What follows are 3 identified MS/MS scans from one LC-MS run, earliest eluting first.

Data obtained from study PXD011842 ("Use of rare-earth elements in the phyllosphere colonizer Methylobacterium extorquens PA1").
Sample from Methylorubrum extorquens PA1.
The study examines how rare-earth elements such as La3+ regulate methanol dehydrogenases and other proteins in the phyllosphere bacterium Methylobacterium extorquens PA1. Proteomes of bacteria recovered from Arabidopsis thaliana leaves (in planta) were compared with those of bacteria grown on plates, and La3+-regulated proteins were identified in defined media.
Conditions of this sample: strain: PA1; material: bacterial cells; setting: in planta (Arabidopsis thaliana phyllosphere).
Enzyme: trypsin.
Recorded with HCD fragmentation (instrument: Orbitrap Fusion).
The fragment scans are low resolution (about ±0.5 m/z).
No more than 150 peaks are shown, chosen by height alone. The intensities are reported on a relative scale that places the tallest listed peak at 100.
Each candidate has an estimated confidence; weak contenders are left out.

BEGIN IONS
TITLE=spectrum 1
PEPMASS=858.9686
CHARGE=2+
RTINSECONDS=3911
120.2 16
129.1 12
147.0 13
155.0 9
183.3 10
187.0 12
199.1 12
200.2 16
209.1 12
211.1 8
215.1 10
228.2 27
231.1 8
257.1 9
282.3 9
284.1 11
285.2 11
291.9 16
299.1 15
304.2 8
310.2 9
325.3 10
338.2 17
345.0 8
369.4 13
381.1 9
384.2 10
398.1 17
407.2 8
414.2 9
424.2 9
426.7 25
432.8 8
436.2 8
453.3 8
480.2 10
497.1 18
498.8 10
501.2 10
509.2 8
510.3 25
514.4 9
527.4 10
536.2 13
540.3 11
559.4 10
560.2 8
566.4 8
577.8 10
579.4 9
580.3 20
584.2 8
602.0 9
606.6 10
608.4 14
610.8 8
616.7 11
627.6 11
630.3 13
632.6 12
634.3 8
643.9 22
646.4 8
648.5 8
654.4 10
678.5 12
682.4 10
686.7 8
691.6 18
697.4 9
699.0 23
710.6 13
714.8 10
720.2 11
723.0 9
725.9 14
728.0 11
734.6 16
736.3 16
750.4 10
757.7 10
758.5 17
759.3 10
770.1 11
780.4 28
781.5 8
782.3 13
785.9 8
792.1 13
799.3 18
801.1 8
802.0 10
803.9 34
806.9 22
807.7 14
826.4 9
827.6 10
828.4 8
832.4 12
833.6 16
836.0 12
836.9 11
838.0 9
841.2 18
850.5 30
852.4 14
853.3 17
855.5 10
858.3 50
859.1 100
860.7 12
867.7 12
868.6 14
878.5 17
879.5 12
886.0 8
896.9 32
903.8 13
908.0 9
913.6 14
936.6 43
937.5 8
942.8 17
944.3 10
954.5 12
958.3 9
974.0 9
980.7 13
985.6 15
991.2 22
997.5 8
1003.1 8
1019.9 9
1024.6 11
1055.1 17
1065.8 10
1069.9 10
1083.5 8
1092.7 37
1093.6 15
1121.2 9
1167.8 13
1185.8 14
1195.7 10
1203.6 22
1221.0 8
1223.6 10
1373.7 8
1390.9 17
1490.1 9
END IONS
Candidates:
- LNVGLQGVGVAEAAYQK [very strong, 99%]
Calculated monoisotopic mass: 1715.9206 Da
Backbone bonds with an ion: 10 of 16
Protein match: 3-methylmercaptopropionyl-CoA dehydrogenase (KEC54_23040, A0AAX3WFE2)
Precursor neutral mass: 1715.923 Da
Peak assignments: 129.1 is y1-H2O, 147.0 is y1, 200.2 is a2, 211.1 is b2-NH3, 228.2 is b2, 257.1 is y2-H2O, 299.1 is a3, 310.2 is b3-NH3, 384.2 is b4, 480.2 is b5-NH3, 509.2 is y4, 580.3 is y5, 608.4 is b6-NH3, 654.4 is a7, 682.4 is b7, 780.4 is y7, 936.6 is y9, 1092.7 is y11, 1093.6 is y11+i, 1390.9 is y14

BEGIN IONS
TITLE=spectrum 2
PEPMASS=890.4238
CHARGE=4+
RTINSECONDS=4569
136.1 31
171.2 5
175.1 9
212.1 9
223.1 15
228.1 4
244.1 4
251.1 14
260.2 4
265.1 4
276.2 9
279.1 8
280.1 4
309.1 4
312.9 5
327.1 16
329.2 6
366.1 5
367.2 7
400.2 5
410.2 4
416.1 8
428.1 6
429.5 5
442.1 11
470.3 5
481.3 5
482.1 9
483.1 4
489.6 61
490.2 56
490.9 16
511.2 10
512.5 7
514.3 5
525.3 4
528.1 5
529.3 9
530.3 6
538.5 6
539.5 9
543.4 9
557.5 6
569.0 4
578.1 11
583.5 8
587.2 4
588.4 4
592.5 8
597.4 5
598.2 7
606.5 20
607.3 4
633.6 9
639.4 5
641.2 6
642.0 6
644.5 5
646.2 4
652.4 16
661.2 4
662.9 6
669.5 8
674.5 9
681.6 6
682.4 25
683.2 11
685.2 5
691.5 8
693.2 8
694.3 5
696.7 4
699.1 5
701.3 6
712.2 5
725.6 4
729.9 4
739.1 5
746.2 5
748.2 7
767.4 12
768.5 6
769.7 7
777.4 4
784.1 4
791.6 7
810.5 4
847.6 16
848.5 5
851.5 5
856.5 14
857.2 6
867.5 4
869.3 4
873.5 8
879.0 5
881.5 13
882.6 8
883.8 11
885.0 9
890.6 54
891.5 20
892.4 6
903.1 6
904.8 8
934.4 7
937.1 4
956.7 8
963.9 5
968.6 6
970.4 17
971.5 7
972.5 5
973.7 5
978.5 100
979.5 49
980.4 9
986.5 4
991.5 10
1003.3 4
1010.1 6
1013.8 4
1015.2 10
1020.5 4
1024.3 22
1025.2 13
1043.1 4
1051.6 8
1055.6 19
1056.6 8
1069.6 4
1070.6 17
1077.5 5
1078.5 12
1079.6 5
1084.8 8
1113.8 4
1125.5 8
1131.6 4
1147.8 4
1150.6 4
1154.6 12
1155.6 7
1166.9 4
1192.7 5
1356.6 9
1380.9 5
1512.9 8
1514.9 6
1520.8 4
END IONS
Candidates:
- SYDYDGRVVVGSTLPSSGVTYYDVPNDYNVTR [very strong, 99%]
Calculated monoisotopic mass: 3557.6587 Da
Backbone bonds with an ion: 16 of 31
Protein match: DUF1236 domain-containing protein (BK022_06895, A0A1S1P7H2)
Precursor neutral mass: 3557.666 Da
Peak assignments: 136.1 is imm(Y), 175.1 is y1, 223.1 is a2, 251.1 is b2, 276.2 is y2, 490.2 is y8^2, 511.2 is b4-H2O, 529.3 is b4, 539.5 is y9^2, 578.1 is b10^2, 606.5 is b11^2, 652.4 is y5, 701.3 is b6, 767.4 is y6, 768.5 is y6+i, 881.5 is y7, 882.6 is y7+i, 970.4 is b19^2, 978.5 is y8, 979.5 is y8+i, 1015.2 is y18-H2O^2, 1024.3 is y18^2, 1055.6 is b9, 1056.6 is b9+i, 1154.6 is b10, 1155.6 is b10+i, 1192.7 is y10, 1512.9 is b14

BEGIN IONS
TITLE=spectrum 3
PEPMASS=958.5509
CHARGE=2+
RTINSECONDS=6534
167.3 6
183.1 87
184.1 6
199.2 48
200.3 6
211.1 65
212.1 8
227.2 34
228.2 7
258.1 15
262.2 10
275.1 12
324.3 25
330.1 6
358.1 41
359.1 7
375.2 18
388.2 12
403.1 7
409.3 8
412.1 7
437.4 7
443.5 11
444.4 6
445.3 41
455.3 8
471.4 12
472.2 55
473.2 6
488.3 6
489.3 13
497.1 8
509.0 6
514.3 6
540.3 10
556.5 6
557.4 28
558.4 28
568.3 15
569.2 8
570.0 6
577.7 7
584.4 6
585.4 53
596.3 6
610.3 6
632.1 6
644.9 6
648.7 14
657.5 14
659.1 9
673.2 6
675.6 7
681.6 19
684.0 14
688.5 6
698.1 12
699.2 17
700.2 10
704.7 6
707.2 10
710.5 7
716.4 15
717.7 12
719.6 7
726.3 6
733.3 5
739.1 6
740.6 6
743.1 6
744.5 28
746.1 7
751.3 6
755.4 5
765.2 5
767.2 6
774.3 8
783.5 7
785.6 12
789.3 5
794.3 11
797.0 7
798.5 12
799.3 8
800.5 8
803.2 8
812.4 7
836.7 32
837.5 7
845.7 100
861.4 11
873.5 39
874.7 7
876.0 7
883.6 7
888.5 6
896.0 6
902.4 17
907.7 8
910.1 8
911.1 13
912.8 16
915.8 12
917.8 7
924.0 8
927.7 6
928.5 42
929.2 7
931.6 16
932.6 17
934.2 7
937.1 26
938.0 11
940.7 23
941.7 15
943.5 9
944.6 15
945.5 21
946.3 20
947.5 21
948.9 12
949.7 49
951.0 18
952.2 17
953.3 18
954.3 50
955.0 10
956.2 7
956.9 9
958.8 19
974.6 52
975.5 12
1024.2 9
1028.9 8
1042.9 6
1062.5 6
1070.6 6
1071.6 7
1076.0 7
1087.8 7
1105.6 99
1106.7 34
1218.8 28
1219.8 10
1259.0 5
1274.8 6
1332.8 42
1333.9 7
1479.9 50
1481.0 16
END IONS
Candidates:
- ILPIFNIMTESVLGLQK [very strong, 99%]
Calculated monoisotopic mass: 1915.0853 Da
Backbone bonds with an ion: 14 of 16
Precursor neutral mass: 1915.087 Da
Peak assignments: 199.2 is a2, 227.2 is b2, 275.1 is y2, 324.3 is b3, 388.2 is y3, 409.3 is a4, 445.3 is y4, 540.3 is y5-H2O, 556.5 is a5, 558.4 is y5, 584.4 is b5, 657.5 is y6, 744.5 is y7, 783.5 is a7, 797.0 is y14^2, 845.7 is y15^2, 873.5 is y8, 874.7 is y8+i, 949.7 is p-H2O^2, 974.6 is y9, 975.5 is y9+i, 1105.6 is y10, 1106.7 is y10+i, 1218.8 is y11, 1219.8 is y11+i, 1332.8 is y12, 1333.9 is y12+i, 1479.9 is y13, 1481.0 is y13+i